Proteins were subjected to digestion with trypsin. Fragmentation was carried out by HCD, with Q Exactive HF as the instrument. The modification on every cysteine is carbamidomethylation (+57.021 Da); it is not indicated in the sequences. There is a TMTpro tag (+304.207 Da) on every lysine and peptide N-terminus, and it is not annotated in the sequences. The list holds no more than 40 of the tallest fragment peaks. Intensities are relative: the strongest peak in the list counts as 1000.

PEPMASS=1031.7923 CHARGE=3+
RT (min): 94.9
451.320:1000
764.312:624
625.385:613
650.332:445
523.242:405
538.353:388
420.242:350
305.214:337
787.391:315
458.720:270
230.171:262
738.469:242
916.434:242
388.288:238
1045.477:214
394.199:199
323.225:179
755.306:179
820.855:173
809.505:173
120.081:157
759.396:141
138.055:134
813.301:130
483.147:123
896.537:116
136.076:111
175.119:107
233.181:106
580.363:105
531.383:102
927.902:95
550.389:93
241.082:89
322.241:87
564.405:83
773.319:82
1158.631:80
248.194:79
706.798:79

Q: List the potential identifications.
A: DTEHEES(ph)S(ph)NDDLVDFSALSSK (0.98)

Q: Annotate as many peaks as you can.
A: 451.320 -> y(1); 625.385 -> y(3); 650.332 -> b(3); 523.242 -> b(6)^2; 538.353 -> y(2); 420.242 -> b(1); 305.214 -> tag ion; 787.391 -> b(4); 458.720 -> b(5)^2; 738.469 -> y(4); 916.434 -> b(5); 1045.477 -> b(6); 394.199 -> b(4)^2; 809.505 -> y(5); 120.081 -> imm. F; 759.396 -> a(4); 813.301 -> b(11)-H3PO4^2; 896.537 -> y(6); 1158.631 -> y(8)

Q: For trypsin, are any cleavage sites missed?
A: Missed sites: 0.

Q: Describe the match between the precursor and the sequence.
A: Calculation gives m/z 1031.7872, hence an error of +4.9 ppm.

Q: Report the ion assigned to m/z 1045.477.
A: The peak at m/z 1045.477 is the ion b(6), which here means the first 6 residues (DTEHEE), charge 1+.